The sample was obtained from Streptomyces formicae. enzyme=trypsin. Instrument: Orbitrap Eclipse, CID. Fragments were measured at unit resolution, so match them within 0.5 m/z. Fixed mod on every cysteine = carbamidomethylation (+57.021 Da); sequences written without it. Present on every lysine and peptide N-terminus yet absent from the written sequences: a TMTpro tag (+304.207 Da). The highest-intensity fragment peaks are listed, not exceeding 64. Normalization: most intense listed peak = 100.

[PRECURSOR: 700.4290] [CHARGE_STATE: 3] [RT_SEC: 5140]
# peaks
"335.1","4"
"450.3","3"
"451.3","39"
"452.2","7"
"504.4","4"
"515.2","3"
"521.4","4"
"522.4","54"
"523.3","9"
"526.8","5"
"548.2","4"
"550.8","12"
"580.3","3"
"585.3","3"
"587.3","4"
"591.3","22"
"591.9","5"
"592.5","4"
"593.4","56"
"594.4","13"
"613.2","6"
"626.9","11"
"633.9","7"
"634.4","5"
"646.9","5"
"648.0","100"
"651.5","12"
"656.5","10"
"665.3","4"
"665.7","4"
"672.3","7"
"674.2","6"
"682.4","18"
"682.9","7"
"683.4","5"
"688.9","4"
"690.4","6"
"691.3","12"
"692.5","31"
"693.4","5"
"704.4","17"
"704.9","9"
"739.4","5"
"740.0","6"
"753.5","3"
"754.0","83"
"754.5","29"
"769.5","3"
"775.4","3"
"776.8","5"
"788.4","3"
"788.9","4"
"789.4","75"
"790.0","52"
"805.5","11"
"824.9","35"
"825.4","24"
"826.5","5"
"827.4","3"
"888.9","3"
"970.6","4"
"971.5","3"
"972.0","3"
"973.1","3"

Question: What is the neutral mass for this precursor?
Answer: Applying (m/z − 1.00728) × 3 yields 2098.265 Da.

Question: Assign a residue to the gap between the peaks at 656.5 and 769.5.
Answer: The interval measures 113.0 and matches leucine or isoleucine (L/I), residue mass 113.1.

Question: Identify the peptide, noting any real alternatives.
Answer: TLHLGPEELLVAAK, 99%

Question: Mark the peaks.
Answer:
mz,ion
648.0,b9++
754.0,b11++
789.4,b12++
593.4,y3
522.4,y2
451.3,y1
824.9,b13++
692.5,y4
591.3,b8++
704.4,b10++
594.4,y3 isotope
805.5,y5
656.5,b3
523.3,y2 isotope
452.2,y1 isotope
526.8,b7++
693.4,y4 isotope
504.4,y2-H2O
769.5,b4

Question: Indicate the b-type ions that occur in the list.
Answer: b3, b4, b7, b8, b9, b10, b11, b12 and b13.